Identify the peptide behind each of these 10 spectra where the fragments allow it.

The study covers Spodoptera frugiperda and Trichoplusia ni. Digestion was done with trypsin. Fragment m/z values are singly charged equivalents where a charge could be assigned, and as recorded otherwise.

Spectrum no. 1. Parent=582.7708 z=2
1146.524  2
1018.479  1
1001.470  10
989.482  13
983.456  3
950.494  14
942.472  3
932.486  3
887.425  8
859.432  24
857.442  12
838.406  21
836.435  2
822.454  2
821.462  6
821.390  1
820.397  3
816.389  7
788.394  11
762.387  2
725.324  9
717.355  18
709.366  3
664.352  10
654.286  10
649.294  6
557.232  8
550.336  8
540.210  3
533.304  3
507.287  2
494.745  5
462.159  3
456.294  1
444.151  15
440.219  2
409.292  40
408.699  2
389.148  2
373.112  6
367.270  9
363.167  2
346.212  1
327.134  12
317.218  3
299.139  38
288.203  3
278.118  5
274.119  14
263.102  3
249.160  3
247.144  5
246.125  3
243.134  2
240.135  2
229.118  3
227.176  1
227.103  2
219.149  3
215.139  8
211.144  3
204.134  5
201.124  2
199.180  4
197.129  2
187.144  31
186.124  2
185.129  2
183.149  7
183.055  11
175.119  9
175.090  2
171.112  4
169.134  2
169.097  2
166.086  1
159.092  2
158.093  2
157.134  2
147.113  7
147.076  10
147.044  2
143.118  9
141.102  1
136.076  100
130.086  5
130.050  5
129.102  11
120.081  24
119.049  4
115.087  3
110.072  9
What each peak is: none
Leading candidate: none found

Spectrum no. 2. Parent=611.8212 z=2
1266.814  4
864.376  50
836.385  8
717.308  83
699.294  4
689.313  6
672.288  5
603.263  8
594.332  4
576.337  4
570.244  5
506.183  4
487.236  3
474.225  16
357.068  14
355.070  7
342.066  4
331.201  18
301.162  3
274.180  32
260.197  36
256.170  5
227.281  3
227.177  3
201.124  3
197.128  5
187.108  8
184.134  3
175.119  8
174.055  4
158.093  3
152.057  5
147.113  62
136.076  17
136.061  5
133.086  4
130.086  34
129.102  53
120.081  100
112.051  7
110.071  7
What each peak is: none
Leading candidate: no peptide assigned

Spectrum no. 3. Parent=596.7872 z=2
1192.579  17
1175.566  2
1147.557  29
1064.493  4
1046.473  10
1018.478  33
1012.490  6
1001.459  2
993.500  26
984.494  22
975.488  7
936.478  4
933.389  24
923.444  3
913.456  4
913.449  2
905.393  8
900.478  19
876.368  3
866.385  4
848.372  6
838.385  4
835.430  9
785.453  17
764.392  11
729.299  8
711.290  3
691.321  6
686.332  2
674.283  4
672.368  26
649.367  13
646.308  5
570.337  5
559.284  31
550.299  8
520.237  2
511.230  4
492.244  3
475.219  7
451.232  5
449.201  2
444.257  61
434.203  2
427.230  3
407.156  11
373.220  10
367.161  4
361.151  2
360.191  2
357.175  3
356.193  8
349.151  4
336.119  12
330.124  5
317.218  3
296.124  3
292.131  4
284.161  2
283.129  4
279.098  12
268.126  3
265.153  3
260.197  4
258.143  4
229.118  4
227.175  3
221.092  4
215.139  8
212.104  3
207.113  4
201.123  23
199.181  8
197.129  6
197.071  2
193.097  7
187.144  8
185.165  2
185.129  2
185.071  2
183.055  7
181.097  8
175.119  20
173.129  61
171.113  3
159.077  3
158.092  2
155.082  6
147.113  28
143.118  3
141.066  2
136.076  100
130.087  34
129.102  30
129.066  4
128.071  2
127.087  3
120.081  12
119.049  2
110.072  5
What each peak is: none
Leading candidate: no peptide assigned

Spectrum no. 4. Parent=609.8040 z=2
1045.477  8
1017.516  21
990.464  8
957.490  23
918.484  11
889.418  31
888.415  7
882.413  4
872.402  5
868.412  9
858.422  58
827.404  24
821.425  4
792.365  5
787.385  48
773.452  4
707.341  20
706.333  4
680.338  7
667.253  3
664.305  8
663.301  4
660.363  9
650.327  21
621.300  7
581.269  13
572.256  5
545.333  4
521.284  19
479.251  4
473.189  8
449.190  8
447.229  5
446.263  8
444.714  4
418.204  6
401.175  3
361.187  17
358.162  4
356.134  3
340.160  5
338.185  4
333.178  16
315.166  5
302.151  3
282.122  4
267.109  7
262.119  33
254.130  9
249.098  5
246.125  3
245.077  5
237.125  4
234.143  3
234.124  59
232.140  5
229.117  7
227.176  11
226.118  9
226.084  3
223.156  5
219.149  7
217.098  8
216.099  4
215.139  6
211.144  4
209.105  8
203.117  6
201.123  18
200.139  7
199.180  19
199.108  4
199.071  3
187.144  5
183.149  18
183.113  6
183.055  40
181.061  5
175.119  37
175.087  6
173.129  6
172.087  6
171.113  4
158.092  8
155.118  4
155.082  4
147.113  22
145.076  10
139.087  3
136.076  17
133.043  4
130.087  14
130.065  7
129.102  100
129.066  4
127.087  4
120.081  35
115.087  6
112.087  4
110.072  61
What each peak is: none
Leading candidate: no confident match

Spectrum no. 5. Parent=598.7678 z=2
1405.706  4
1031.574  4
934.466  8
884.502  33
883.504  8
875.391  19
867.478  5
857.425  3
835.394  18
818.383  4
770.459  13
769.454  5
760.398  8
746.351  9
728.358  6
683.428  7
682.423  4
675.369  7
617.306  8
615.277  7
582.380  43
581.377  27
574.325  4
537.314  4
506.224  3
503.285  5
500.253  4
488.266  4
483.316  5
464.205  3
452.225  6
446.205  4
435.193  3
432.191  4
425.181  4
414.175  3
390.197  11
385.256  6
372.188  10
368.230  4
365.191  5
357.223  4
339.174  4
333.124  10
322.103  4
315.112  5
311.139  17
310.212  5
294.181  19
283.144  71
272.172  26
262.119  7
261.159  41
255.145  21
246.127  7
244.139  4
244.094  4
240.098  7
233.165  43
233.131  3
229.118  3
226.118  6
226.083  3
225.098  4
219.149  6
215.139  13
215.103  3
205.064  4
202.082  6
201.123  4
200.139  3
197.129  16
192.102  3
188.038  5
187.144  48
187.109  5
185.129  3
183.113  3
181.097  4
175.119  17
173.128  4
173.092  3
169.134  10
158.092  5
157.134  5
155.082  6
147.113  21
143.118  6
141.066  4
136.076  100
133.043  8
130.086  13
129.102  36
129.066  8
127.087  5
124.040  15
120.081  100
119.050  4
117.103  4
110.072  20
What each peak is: none
Leading candidate: not identified

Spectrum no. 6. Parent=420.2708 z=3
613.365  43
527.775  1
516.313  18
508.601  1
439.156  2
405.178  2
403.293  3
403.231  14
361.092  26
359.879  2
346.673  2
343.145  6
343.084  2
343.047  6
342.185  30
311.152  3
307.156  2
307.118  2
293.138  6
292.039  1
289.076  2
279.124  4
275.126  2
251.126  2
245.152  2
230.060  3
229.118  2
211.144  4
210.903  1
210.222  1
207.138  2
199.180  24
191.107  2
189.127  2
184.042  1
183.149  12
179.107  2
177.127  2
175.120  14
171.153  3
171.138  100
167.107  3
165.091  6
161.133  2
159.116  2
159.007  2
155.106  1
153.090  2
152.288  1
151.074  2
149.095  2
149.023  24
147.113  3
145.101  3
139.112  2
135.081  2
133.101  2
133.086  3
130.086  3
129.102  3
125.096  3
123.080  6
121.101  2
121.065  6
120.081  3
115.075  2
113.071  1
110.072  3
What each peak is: none
Leading candidate: no peptide assigned

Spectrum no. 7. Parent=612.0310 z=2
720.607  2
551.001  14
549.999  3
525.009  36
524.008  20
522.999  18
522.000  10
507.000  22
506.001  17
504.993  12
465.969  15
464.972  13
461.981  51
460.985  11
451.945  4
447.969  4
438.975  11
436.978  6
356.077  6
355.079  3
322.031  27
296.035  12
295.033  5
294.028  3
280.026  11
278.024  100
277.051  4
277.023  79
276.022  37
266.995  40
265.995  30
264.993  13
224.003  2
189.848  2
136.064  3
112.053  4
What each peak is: none
Leading candidate: no confident match

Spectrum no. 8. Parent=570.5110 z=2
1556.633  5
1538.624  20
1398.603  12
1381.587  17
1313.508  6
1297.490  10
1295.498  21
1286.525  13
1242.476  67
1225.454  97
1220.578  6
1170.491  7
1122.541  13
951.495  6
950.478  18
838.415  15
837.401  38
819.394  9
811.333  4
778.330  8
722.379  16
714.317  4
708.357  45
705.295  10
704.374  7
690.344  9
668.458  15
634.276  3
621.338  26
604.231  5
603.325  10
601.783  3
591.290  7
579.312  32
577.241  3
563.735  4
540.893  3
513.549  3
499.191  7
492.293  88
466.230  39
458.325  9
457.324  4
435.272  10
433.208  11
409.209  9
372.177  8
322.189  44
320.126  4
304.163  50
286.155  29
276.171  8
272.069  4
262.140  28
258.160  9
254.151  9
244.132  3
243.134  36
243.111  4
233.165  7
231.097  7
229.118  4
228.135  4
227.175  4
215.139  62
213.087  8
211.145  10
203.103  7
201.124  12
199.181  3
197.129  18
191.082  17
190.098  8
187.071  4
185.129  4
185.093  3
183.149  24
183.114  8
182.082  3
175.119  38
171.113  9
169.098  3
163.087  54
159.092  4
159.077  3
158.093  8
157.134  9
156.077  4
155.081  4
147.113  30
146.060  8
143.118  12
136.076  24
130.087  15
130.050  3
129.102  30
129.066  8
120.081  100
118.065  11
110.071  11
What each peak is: none
Leading candidate: unidentified

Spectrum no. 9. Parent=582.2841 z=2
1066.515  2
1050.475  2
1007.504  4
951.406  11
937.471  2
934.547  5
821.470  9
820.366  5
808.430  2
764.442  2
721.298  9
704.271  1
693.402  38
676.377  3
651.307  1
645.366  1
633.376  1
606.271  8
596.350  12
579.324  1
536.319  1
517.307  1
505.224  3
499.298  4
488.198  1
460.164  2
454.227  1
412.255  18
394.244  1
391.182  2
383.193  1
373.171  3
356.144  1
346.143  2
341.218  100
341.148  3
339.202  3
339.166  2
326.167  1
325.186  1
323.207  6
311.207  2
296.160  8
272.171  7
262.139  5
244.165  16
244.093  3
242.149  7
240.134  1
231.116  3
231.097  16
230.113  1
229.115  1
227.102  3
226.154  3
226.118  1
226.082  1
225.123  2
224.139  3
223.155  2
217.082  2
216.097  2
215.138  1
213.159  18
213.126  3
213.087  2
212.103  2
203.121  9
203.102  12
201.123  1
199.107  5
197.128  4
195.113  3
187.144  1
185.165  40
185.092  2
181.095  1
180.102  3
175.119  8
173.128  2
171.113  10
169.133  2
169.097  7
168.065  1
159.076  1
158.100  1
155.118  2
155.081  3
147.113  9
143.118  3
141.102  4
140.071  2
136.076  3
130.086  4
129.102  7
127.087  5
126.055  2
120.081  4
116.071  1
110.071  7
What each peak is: none
Leading candidate: unassigned

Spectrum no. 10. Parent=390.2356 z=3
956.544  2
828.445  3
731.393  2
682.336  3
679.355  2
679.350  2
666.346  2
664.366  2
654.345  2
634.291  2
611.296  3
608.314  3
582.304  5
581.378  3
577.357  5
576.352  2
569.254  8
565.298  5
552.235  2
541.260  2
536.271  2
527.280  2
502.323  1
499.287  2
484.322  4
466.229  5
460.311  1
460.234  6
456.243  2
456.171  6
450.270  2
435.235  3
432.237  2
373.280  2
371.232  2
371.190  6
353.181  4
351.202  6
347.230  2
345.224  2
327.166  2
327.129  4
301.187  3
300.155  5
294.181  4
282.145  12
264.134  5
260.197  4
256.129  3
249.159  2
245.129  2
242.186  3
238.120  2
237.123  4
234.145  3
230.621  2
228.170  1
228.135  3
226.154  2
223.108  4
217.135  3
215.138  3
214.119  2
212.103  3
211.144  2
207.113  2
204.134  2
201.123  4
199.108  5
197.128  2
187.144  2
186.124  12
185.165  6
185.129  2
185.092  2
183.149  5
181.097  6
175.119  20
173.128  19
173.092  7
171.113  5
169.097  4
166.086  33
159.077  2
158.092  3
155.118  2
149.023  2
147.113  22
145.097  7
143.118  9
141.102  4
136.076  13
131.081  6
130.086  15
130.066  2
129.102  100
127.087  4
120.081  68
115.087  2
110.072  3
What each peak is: y1 +K at 147.113, y2 +L at 260.197, y3 +L at 373.280, y3++ at 187.144, y4 +E at 502.323, y6 +ND at 731.393, y7 +P at 828.445, y8 +K at 956.544, y1-H2O at 129.102, y1-NH3 at 130.086, y2-H2O at 242.186, b4-NH3++ at 211.144, a2 at 185.165
Leading candidate: LVKPNDELLK
P(correct): 90%
Mass error: -1.2 ppm | Matched intensity: 27% | Bonds covered: 7 of 9 | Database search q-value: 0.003